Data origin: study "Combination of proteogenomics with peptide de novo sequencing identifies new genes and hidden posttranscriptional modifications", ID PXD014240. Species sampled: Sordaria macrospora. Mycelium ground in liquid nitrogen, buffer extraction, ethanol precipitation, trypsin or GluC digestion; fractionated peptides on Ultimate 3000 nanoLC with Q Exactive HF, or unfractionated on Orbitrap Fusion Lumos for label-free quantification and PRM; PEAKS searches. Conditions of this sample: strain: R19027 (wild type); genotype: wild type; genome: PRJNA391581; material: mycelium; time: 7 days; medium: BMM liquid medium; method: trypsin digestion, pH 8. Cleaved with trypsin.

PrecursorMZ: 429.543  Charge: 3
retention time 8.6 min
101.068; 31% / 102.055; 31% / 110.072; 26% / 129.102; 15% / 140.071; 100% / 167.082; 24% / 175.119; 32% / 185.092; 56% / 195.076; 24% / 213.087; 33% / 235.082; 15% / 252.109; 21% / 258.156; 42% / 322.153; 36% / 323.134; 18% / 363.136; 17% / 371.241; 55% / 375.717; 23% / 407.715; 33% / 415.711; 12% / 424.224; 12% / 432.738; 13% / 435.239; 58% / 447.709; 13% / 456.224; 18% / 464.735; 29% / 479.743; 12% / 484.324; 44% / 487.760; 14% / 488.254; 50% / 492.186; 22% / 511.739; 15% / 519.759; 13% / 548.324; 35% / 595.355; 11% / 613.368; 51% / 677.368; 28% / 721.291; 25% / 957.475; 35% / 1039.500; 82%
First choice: ETQNHELLM(ox)R (confidence 0.99)
Molecular formula: C52H87N17O19S; Calculated mass: 1285.6085 Da; Intensity explained: 58%; Cleavages seen: 7 of 9; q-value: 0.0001; Protein: ethanolamine kinase (SMACR_04292, A0A8S9A210); Protein positions: 105-114; Protein's organism: Sordaria macrospora; Measured neutral mass: 1285.607 Da; Order not shown by the fragments: E1-Q3
Fragment assignments:
101.068; 31% "?" / 102.055; 31% "a1" / 110.072; 26% "imm. H" / 129.102; 15% "?" / 140.071; 100% "?" / 167.082; 24% "?" / 175.119; 32% "y1" / 185.092; 56% "?" / 195.076; 24% "?" / 213.087; 33% "b2-18" / 235.082; 15% "?" / 252.109; 21% "?" / 258.156; 42% "y2-64" / 322.153; 36% "y2" / 323.134; 18% "?" / 363.136; 17% "?" / 371.241; 55% "y3-64" / 375.717; 23% "y6-64^2" / 407.715; 33% "y6^2" / 415.711; 12% "?" / 424.224; 12% "?" / 432.738; 13% "y7-64^2" / 435.239; 58% "y3" / 447.709; 13% "?" / 456.224; 18% "y7-17^2" / 464.735; 29% "y7^2" / 479.743; 12% "?" / 484.324; 44% "y4-64" / 487.760; 14% "?" / 488.254; 50% "?" / 492.186; 22% "?" / 511.739; 15% "?" / 519.759; 13% "y8-18^2" / 548.324; 35% "y4" / 595.355; 11% "?" / 613.368; 51% "y5-64" / 677.368; 28% "y5" / 721.291; 25% "b6-18" / 957.475; 35% "?" / 1039.500; 82% "y8-17"